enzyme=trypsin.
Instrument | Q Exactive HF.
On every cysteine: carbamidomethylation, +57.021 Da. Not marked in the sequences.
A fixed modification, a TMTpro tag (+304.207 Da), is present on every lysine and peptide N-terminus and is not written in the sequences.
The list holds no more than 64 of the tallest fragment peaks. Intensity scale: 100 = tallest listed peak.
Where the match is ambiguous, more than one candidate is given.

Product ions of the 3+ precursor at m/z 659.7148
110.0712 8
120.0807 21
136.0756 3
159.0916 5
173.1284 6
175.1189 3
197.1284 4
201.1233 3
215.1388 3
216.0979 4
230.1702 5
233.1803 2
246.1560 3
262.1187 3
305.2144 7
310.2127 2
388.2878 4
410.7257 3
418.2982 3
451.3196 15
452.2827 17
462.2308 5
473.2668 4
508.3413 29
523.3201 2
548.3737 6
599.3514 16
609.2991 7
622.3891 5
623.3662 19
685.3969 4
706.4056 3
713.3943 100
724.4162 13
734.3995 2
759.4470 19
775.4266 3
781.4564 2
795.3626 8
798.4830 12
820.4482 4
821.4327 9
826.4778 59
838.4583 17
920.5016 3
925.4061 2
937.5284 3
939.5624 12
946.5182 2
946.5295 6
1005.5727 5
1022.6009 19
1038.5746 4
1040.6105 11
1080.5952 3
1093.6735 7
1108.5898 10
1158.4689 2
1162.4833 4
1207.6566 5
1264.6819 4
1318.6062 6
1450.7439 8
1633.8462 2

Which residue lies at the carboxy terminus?
That is lysine (K).

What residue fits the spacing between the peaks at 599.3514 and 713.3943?
It works out to 114.0429, which fits asparagine (N) (residue mass 114.0429).

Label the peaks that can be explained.
m/z 451.32: y(1) +K
m/z 508.34: y(2) +G
m/z 623.37: y(3) +D
m/z 724.42: y(4) +T
m/z 838.46: y(5) +N
m/z 937.53: y(6) +V
m/z 1038.57: y(7) +T
m/z 452.28: b(1) +F
m/z 599.35: b(2) +F
m/z 713.39: b(3) +N
m/z 826.48: b(4) +I
m/z 939.56: b(5) +L
m/z 1040.61: b(6) +T
m/z 706.41: y(4)-H2O
m/z 820.45: y(5)-H2O
m/z 821.43: y(5)-NH3
m/z 410.73: y(5)-H2O++
m/z 920.50: y(6)-NH3
m/z 1022.60: b(6)-H2O
m/z 685.40: a(3)
m/z 798.48: a(4)
m/z 173.13: internal-TV-CO
m/z 197.13: internal-LT-H2O
m/z 201.12: internal-TV
m/z 215.14: internal-LT
m/z 216.10: internal-NT
m/z 262.12: internal-FN
m/z 120.08: Imm-F
m/z 305.21: cleaved tag

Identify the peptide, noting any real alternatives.
FFNILTVNTDGK
Probability correct: 99%
Alternative assignments: -
Probably mixed in: AFVHWYVGEGMEEGEFSEAR, 4+, precursor 659.31. Ions: y(1) 175.12, y(2) 246.16, y(4) 462.23, b(2) 523.32, y(5) 609.30, b(3) 622.39, b(4) 759.45, y(7) 795.36, b(6) 1108.59, b(7) 1207.66, b(8) 1264.68, b(10) 1450.74